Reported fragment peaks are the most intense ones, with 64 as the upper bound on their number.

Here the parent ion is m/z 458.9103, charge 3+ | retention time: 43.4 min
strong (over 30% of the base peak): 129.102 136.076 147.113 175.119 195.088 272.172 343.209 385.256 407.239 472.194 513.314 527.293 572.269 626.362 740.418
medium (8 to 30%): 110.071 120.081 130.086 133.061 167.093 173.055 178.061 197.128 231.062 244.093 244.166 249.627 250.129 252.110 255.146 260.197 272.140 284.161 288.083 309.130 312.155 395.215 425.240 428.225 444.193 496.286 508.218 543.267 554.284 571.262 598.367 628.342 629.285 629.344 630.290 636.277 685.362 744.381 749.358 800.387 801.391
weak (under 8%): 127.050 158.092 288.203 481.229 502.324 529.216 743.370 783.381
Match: RAAEVVLQAM[+15.9949]DR
P(correct): 0.99
Other contenders: none in contention
Formula: C56H99N19O19S
Theoretical neutral mass: 1373.7085 Da
Precursor mass error: +0.4 ppm
Backbone bonds with an ion: 6 of 11
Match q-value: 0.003
Source protein: Peptide deformylase (def, A0A857DIF8)
Position in protein: 100-111
Observed mass: 1373.709 Da
Residues the ladder does not order: R1-E4, A9-D11
Peak labels: 158.092 [y1-NH3] | 175.119 [y1] | 255.146 [b5-H2O++] | 428.225 [b4] | 508.218 [y4] | 527.293 [b5] | 598.367 [a6] | 626.362 [b6] | 636.277 [y5] | 685.362 [y6-CH4SO] | 749.358 [y6]
Probably mixed in: GHGGYVGDDQIPR, charge 3, m/z 457.55; its peaks: 195.088 [b2] | 252.110 [b3] | 272.172 [y2] | 309.130 [b4] | 385.256 [y3] | 472.194 [b5] | 513.314 [y4] | 571.262 [b6] | 628.342 [y5] | 743.370 [y6] | 800.387 [y7]

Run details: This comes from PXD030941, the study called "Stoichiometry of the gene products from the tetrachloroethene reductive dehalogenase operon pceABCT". This one is from Dehalobacter restrictus. Digestion was done with trypsin. These are HCD spectra acquired on Orbitrap Exploris 480.